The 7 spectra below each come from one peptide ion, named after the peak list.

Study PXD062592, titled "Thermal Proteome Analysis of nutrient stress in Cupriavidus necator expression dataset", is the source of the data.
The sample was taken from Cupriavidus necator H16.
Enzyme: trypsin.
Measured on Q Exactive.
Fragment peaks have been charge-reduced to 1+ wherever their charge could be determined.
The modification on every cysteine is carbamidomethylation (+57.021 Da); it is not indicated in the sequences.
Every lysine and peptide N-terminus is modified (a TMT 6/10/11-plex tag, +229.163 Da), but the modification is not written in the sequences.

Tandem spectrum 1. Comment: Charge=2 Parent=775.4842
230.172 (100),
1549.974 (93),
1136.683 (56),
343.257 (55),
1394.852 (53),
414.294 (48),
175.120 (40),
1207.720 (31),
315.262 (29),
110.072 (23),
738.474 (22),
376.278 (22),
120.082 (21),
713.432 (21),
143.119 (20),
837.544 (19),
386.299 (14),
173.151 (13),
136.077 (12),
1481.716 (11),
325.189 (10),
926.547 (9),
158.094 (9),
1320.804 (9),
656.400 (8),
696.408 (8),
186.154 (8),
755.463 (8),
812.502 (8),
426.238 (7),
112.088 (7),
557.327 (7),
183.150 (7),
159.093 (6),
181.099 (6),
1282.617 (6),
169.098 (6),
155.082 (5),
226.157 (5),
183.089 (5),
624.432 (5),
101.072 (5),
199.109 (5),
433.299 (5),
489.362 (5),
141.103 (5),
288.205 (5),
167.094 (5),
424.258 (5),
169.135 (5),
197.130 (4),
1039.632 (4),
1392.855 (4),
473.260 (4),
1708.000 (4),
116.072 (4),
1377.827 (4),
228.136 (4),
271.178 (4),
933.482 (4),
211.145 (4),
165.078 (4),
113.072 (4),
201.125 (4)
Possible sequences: {"LAPLNVPTVQLR": "99%"}
Mods: only the fixed ones | Elemental formula: C68[13C]4H125N18[15N]O18 | Monoisotopic mass: 1548.9555 Da | Error: -1.0 ppm | Share of listed intensity explained: 70% | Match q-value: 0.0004 | Species: Cupriavidus necator
Annotated peaks:
230.172 (100) "tag ion",
1549.974 (93) "p",
1136.683 (56) "y10",
343.257 (55) "b1",
1394.852 (53) "unassigned",
414.294 (48) "b2",
175.120 (40) "y1",
1207.720 (31) "y11",
315.262 (29) "a1",
110.072 (23) "unassigned",
738.474 (22) "b5",
376.278 (22) "unassigned",
120.082 (21) "unassigned",
713.432 (21) "y6",
143.119 (20) "unassigned",
837.544 (19) "b6",
386.299 (14) "a2",
173.151 (13) "unassigned",
136.077 (12) "unassigned",
1481.716 (11) "unassigned",
325.189 (10) "internal-PLN",
926.547 (9) "y8",
158.094 (9) "y1-NH3",
1320.804 (9) "unassigned",
656.400 (8) "unassigned",
696.408 (8) "y6-NH3",
186.154 (8) "unassigned",
755.463 (8) "unassigned",
812.502 (8) "y7",
426.238 (7) "internal-PTVQ",
112.088 (7) "immonium R-NH3",
557.327 (7) "unassigned",
183.150 (7) "internal-PL-CO",
159.093 (6) "unassigned",
181.099 (6) "internal-PT-H2O",
1282.617 (6) "unassigned",
169.098 (6) "internal-AP",
155.082 (5) "unassigned",
226.157 (5) "unassigned",
183.089 (5) "unassigned",
624.432 (5) "b4",
101.072 (5) "immonium Q",
199.109 (5) "internal-PT",
433.299 (5) "unassigned",
489.362 (5) "unassigned",
141.103 (5) "internal-AP-CO",
288.205 (5) "y2",
167.094 (5) "unassigned",
424.258 (5) "internal-PLNV",
169.135 (5) "internal-VP-CO",
197.130 (4) "internal-VP",
1039.632 (4) "y9",
1392.855 (4) "unassigned",
473.260 (4) "unassigned",
1708.000 (4) "unassigned",
116.072 (4) "unassigned",
1377.827 (4) "unassigned",
228.136 (4) "internal-LN",
271.178 (4) "y2-NH3",
933.482 (4) "unassigned",
211.145 (4) "internal-PL",
165.078 (4) "unassigned",
113.072 (4) "unassigned",
201.125 (4) "internal-TV"

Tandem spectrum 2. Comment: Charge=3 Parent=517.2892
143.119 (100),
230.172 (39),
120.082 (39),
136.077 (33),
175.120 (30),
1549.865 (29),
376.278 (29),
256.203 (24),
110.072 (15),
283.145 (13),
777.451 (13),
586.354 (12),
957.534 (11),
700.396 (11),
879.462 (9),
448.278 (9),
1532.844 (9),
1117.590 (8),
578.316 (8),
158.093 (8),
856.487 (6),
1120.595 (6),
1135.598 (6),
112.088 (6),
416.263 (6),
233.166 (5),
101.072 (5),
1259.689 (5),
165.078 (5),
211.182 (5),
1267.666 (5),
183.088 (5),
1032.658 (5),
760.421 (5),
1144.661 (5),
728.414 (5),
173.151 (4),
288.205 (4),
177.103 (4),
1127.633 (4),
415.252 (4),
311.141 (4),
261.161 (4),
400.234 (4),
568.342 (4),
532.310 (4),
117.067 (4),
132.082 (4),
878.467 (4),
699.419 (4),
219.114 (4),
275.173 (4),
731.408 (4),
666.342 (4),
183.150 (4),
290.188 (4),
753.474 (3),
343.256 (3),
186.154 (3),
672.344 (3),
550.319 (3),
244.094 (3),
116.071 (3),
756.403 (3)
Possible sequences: {"IAAAGDYTQLAAR": "90%"}
Mods: only the fixed ones | Elemental formula: C65[13C]4H113N18[15N]O21 | Monoisotopic mass: 1548.8463 Da | Error: -0.3 ppm | Share of listed intensity explained: 21% | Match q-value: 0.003 | Species: Cupriavidus necator
Annotated peaks:
143.119 (100) "unassigned",
230.172 (39) "tag ion",
120.082 (39) "unassigned",
136.077 (33) "immonium Y",
175.120 (30) "y1",
1549.865 (29) "unassigned",
376.278 (29) "unassigned",
256.203 (24) "unassigned",
110.072 (15) "unassigned",
283.145 (13) "unassigned",
777.451 (13) "unassigned",
586.354 (12) "unassigned",
957.534 (11) "unassigned",
700.396 (11) "unassigned",
879.462 (9) "unassigned",
448.278 (9) "unassigned",
1532.844 (9) "unassigned",
1117.590 (8) "unassigned",
578.316 (8) "unassigned",
158.093 (8) "y1-NH3",
856.487 (6) "unassigned",
1120.595 (6) "b9",
1135.598 (6) "unassigned",
112.088 (6) "immonium R-NH3",
416.263 (6) "unassigned",
233.166 (5) "unassigned",
101.072 (5) "immonium Q",
1259.689 (5) "unassigned",
165.078 (5) "unassigned",
211.182 (5) "unassigned",
1267.666 (5) "unassigned",
183.088 (5) "unassigned",
1032.658 (5) "unassigned",
760.421 (5) "unassigned",
1144.661 (5) "unassigned",
728.414 (5) "b6",
173.151 (4) "unassigned",
288.205 (4) "unassigned",
177.103 (4) "unassigned",
1127.633 (4) "unassigned",
415.252 (4) "unassigned",
311.141 (4) "unassigned",
261.161 (4) "unassigned",
400.234 (4) "unassigned",
568.342 (4) "unassigned",
532.310 (4) "unassigned",
117.067 (4) "unassigned",
132.082 (4) "unassigned",
878.467 (4) "unassigned",
699.419 (4) "unassigned",
219.114 (4) "unassigned",
275.173 (4) "unassigned",
731.408 (4) "unassigned",
666.342 (4) "unassigned",
183.150 (4) "unassigned",
290.188 (4) "unassigned",
753.474 (3) "unassigned",
343.256 (3) "b1",
186.154 (3) "unassigned",
672.344 (3) "unassigned",
550.319 (3) "unassigned",
244.094 (3) "unassigned",
116.071 (3) "unassigned",
756.403 (3) "unassigned"

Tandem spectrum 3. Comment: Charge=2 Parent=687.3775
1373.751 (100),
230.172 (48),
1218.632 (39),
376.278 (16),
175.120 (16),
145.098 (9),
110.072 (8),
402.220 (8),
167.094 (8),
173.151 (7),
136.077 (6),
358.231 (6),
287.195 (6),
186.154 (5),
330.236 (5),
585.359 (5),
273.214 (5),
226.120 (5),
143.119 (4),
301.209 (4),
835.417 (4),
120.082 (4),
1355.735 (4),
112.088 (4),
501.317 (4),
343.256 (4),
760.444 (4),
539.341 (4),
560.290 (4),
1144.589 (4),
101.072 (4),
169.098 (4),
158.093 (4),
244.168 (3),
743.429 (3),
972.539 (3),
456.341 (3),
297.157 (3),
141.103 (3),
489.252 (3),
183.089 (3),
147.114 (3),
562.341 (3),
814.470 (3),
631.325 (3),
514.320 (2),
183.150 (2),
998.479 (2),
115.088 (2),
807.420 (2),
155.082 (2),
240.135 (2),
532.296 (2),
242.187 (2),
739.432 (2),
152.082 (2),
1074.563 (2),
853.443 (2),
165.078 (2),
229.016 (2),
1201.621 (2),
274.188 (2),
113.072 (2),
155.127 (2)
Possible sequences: {"GDSAAGFYK": "99%"}
Mods: only the fixed ones | Elemental formula: C57[13C]8H98N12[15N]2O18 | Monoisotopic mass: 1372.7393 Da | Error: +0.9 ppm | Share of listed intensity explained: 51% | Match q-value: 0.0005 | Species: Cupriavidus necator
Annotated peaks:
1373.751 (100) "p",
230.172 (48) "tag ion",
1218.632 (39) "unassigned",
376.278 (16) "y1",
175.120 (16) "unassigned",
145.098 (9) "unassigned",
110.072 (8) "unassigned",
402.220 (8) "b2",
167.094 (8) "unassigned",
173.151 (7) "unassigned",
136.077 (6) "immonium Y",
358.231 (6) "unassigned",
287.195 (6) "b1",
186.154 (5) "unassigned",
330.236 (5) "unassigned",
585.359 (5) "unassigned",
273.214 (5) "unassigned",
226.120 (5) "unassigned",
143.119 (4) "unassigned",
301.209 (4) "unassigned",
835.417 (4) "b7",
120.082 (4) "immonium F",
1355.735 (4) "unassigned",
112.088 (4) "unassigned",
501.317 (4) "unassigned",
343.256 (4) "unassigned",
760.444 (4) "unassigned",
539.341 (4) "y2",
560.290 (4) "b4",
1144.589 (4) "unassigned",
101.072 (4) "unassigned",
169.098 (4) "unassigned",
158.093 (4) "unassigned",
244.168 (3) "unassigned",
743.429 (3) "y4",
972.539 (3) "y7",
456.341 (3) "unassigned",
297.157 (3) "unassigned",
141.103 (3) "unassigned",
489.252 (3) "b3",
183.089 (3) "unassigned",
147.114 (3) "unassigned",
562.341 (3) "unassigned",
814.470 (3) "y5",
631.325 (3) "b5",
514.320 (2) "unassigned",
183.150 (2) "unassigned",
998.479 (2) "b8",
115.088 (2) "unassigned",
807.420 (2) "a7",
155.082 (2) "unassigned",
240.135 (2) "unassigned",
532.296 (2) "a4",
242.187 (2) "unassigned",
739.432 (2) "unassigned",
152.082 (2) "unassigned",
1074.563 (2) "unassigned",
853.443 (2) "unassigned",
165.078 (2) "unassigned",
229.016 (2) "unassigned",
1201.621 (2) "unassigned",
274.188 (2) "unassigned",
113.072 (2) "unassigned",
155.127 (2) "unassigned"

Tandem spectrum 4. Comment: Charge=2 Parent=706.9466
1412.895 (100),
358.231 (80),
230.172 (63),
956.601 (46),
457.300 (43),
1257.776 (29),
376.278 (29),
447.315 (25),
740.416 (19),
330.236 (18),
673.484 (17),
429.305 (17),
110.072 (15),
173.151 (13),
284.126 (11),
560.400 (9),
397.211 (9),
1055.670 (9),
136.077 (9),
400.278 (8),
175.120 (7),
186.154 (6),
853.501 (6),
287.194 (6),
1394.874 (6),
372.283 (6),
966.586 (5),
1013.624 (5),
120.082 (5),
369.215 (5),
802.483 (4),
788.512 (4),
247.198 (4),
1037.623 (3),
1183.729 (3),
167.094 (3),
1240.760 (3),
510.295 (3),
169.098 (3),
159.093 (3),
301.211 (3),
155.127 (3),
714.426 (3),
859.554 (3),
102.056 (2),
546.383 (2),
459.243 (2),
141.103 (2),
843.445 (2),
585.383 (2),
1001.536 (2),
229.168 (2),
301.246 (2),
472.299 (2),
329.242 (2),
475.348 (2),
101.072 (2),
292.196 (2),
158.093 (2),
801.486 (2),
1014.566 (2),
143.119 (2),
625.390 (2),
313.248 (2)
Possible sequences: {"GLPLEQAVK": "90%"}
Mods: only the fixed ones | Elemental formula: C59[13C]8H115N13[15N]2O17 | Monoisotopic mass: 1411.8804 Da | Error: -1.3 ppm | Share of listed intensity explained: 32% | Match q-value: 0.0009 | Species: Cupriavidus necator
Annotated peaks:
1412.895 (100) "p",
358.231 (80) "unassigned",
230.172 (63) "tag ion",
956.601 (46) "unassigned",
457.300 (43) "unassigned",
1257.776 (29) "unassigned",
376.278 (29) "y1",
447.315 (25) "unassigned",
740.416 (19) "unassigned",
330.236 (18) "unassigned",
673.484 (17) "unassigned",
429.305 (17) "unassigned",
110.072 (15) "unassigned",
173.151 (13) "unassigned",
284.126 (11) "unassigned",
560.400 (9) "unassigned",
397.211 (9) "unassigned",
1055.670 (9) "unassigned",
136.077 (9) "unassigned",
400.278 (8) "b2",
175.120 (7) "unassigned",
186.154 (6) "unassigned",
853.501 (6) "unassigned",
287.194 (6) "b1",
1394.874 (6) "unassigned",
372.283 (6) "a2",
966.586 (5) "unassigned",
1013.624 (5) "y7",
120.082 (5) "unassigned",
369.215 (5) "unassigned",
802.483 (4) "unassigned",
788.512 (4) "unassigned",
247.198 (4) "unassigned",
1037.623 (3) "b8",
1183.729 (3) "unassigned",
167.094 (3) "unassigned",
1240.760 (3) "unassigned",
510.295 (3) "unassigned",
169.098 (3) "unassigned",
159.093 (3) "unassigned",
301.211 (3) "unassigned",
155.127 (3) "unassigned",
714.426 (3) "unassigned",
859.554 (3) "unassigned",
102.056 (2) "immonium E",
546.383 (2) "y3",
459.243 (2) "unassigned",
141.103 (2) "unassigned",
843.445 (2) "unassigned",
585.383 (2) "unassigned",
1001.536 (2) "unassigned",
229.168 (2) "unassigned",
301.246 (2) "unassigned",
472.299 (2) "unassigned",
329.242 (2) "unassigned",
475.348 (2) "y2",
101.072 (2) "immonium Q",
292.196 (2) "unassigned",
158.093 (2) "unassigned",
801.486 (2) "unassigned",
1014.566 (2) "unassigned",
143.119 (2) "unassigned",
625.390 (2) "unassigned",
313.248 (2) "unassigned"

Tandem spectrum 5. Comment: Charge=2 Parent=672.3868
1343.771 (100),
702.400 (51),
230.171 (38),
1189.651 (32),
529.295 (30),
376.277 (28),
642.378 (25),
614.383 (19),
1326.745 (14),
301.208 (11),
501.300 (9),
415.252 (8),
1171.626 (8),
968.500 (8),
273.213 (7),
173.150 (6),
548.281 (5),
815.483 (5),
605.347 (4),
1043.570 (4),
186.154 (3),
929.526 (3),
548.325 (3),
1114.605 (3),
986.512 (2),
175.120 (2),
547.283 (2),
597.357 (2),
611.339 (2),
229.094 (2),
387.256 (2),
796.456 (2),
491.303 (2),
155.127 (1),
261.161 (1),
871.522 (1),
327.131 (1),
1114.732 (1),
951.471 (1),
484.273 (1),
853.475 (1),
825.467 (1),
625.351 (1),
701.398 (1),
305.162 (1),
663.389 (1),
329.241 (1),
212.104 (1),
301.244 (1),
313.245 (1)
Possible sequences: {"ANNLPGGDK": "99%"}
Mods: only the fixed ones | Elemental formula: C52[13C]8H100N14[15N]2O18 | Monoisotopic mass: 1342.7611 Da | Error: -1.5 ppm | Share of listed intensity explained: 80% | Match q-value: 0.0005
Annotated peaks:
1343.771 (100) "p",
702.400 (51) "y5",
230.171 (38) "tag ion",
1189.651 (32) "unassigned",
529.295 (30) "b3",
376.277 (28) "y1",
642.378 (25) "b4",
614.383 (19) "a4",
1326.745 (14) "unassigned",
301.208 (11) "b1",
501.300 (9) "a3",
415.252 (8) "b2",
1171.626 (8) "unassigned",
968.500 (8) "b8",
273.213 (7) "a1",
173.150 (6) "unassigned",
548.281 (5) "unassigned",
815.483 (5) "y6",
605.347 (4) "y4",
1043.570 (4) "y8",
186.154 (3) "unassigned",
929.526 (3) "y7",
548.325 (3) "y3",
1114.605 (3) "unassigned",
986.512 (2) "unassigned",
175.120 (2) "unassigned",
547.283 (2) "unassigned",
597.357 (2) "unassigned",
611.339 (2) "unassigned",
229.094 (2) "internal-NN",
387.256 (2) "a2",
796.456 (2) "b6",
491.303 (2) "y2",
155.127 (1) "unassigned",
261.161 (1) "unassigned",
871.522 (1) "unassigned",
327.131 (1) "internal-PGGD",
1114.732 (1) "unassigned",
951.471 (1) "b8-NH3",
484.273 (1) "unassigned",
853.475 (1) "b7",
825.467 (1) "unassigned",
625.351 (1) "b4-NH3",
701.398 (1) "unassigned",
305.162 (1) "unassigned",
663.389 (1) "p-H2O++",
329.241 (1) "unassigned",
212.104 (1) "internal-PGG",
301.244 (1) "unassigned",
313.245 (1) "unassigned"

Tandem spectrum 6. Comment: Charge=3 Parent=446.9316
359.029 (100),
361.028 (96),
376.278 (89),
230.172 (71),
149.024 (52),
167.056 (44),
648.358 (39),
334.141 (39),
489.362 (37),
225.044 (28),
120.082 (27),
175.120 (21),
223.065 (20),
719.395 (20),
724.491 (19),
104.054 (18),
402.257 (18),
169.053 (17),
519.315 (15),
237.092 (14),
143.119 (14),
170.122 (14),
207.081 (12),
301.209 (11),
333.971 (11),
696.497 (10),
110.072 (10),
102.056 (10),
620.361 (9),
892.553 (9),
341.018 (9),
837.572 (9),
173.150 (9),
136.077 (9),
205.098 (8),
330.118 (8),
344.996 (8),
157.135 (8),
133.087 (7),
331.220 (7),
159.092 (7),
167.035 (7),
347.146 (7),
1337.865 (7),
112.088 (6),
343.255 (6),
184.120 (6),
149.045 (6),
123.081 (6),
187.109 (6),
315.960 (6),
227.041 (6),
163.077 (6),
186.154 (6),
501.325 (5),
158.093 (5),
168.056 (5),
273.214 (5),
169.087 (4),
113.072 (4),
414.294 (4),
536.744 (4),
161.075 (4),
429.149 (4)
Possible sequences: {"AFAEAMLK": "99%"}
Mods: only the fixed ones | Elemental formula: C56[13C]8H105N11[15N]2O15S | Monoisotopic mass: 1337.7783 Da | Error: -4.0 ppm | Share of listed intensity explained: 32% | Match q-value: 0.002 | Species: Cupriavidus necator
Annotated peaks:
359.029 (100) "unassigned",
361.028 (96) "unassigned",
376.278 (89) "y1",
230.172 (71) "tag ion",
149.024 (52) "unassigned",
167.056 (44) "unassigned",
648.358 (39) "b4",
334.141 (39) "unassigned",
489.362 (37) "y2",
225.044 (28) "unassigned",
120.082 (27) "immonium F",
175.120 (21) "unassigned",
223.065 (20) "unassigned",
719.395 (20) "b5",
724.491 (19) "unassigned",
104.054 (18) "immonium M",
402.257 (18) "unassigned",
169.053 (17) "unassigned",
519.315 (15) "b3",
237.092 (14) "unassigned",
143.119 (14) "unassigned",
170.122 (14) "unassigned",
207.081 (12) "unassigned",
301.209 (11) "b1",
333.971 (11) "unassigned",
696.497 (10) "unassigned",
110.072 (10) "unassigned",
102.056 (10) "immonium E",
620.361 (9) "a4",
892.553 (9) "unassigned",
341.018 (9) "unassigned",
837.572 (9) "unassigned",
173.150 (9) "unassigned",
136.077 (9) "unassigned",
205.098 (8) "unassigned",
330.118 (8) "unassigned",
344.996 (8) "unassigned",
157.135 (8) "unassigned",
133.087 (7) "unassigned",
331.220 (7) "unassigned",
159.092 (7) "unassigned",
167.035 (7) "unassigned",
347.146 (7) "unassigned",
1337.865 (7) "unassigned",
112.088 (6) "unassigned",
343.255 (6) "unassigned",
184.120 (6) "unassigned",
149.045 (6) "unassigned",
123.081 (6) "unassigned",
187.109 (6) "unassigned",
315.960 (6) "unassigned",
227.041 (6) "unassigned",
163.077 (6) "unassigned",
186.154 (6) "unassigned",
501.325 (5) "unassigned",
158.093 (5) "unassigned",
168.056 (5) "unassigned",
273.214 (5) "a1",
169.087 (4) "unassigned",
113.072 (4) "unassigned",
414.294 (4) "unassigned",
536.744 (4) "unassigned",
161.075 (4) "unassigned",
429.149 (4) "unassigned"

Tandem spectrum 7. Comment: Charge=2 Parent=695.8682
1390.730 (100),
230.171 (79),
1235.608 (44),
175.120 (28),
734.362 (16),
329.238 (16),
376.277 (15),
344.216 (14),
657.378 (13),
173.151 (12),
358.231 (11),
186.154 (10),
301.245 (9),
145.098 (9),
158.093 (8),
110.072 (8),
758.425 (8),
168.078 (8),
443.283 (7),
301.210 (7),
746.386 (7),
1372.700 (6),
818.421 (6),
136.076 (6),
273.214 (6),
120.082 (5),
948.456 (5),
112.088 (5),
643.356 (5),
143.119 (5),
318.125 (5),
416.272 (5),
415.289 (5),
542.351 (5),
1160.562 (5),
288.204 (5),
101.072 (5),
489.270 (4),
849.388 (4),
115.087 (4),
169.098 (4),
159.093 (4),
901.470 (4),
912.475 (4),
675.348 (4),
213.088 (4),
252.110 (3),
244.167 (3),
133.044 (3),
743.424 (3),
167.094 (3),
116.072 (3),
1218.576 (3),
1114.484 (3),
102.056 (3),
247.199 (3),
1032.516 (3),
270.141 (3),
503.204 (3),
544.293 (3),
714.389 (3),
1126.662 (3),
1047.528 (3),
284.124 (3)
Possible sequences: {"NVVDTINACR": "99%"}
Mods: only the fixed ones | Elemental formula: C54[13C]4H100N17[15N]O19S | Monoisotopic mass: 1389.7237 Da | Error: -1.4 ppm | Share of listed intensity explained: 52% | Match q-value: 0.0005
Annotated peaks:
1390.730 (100) "p",
230.171 (79) "tag ion",
1235.608 (44) "unassigned",
175.120 (28) "y1",
734.362 (16) "y6",
329.238 (16) "unassigned",
376.277 (15) "unassigned",
344.216 (14) "b1",
657.378 (13) "b4",
173.151 (12) "unassigned",
358.231 (11) "unassigned",
186.154 (10) "unassigned",
301.245 (9) "unassigned",
145.098 (9) "unassigned",
158.093 (8) "y1-NH3",
110.072 (8) "unassigned",
758.425 (8) "b5",
168.078 (8) "unassigned",
443.283 (7) "b2",
301.210 (7) "unassigned",
746.386 (7) "unassigned",
1372.700 (6) "unassigned",
818.421 (6) "unassigned",
136.076 (6) "unassigned",
273.214 (6) "unassigned",
120.082 (5) "unassigned",
948.456 (5) "y8",
112.088 (5) "immonium R-NH3",
643.356 (5) "unassigned",
143.119 (5) "unassigned",
318.125 (5) "y2-NH3",
416.272 (5) "unassigned",
415.289 (5) "a2",
542.351 (5) "b3",
1160.562 (5) "unassigned",
288.204 (5) "unassigned",
101.072 (5) "unassigned",
489.270 (4) "unassigned",
849.388 (4) "y7",
115.087 (4) "unassigned",
169.098 (4) "unassigned",
159.093 (4) "unassigned",
901.470 (4) "unassigned",
912.475 (4) "unassigned",
675.348 (4) "unassigned",
213.088 (4) "unassigned",
252.110 (3) "unassigned",
244.167 (3) "unassigned",
133.044 (3) "immonium C(cam)",
743.424 (3) "unassigned",
167.094 (3) "unassigned",
116.072 (3) "unassigned",
1218.576 (3) "unassigned",
1114.484 (3) "unassigned",
102.056 (3) "unassigned",
247.199 (3) "unassigned",
1032.516 (3) "unassigned",
270.141 (3) "unassigned",
503.204 (3) "y4-NH3",
544.293 (3) "unassigned",
714.389 (3) "unassigned",
1126.662 (3) "unassigned",
1047.528 (3) "y9",
284.124 (3) "unassigned"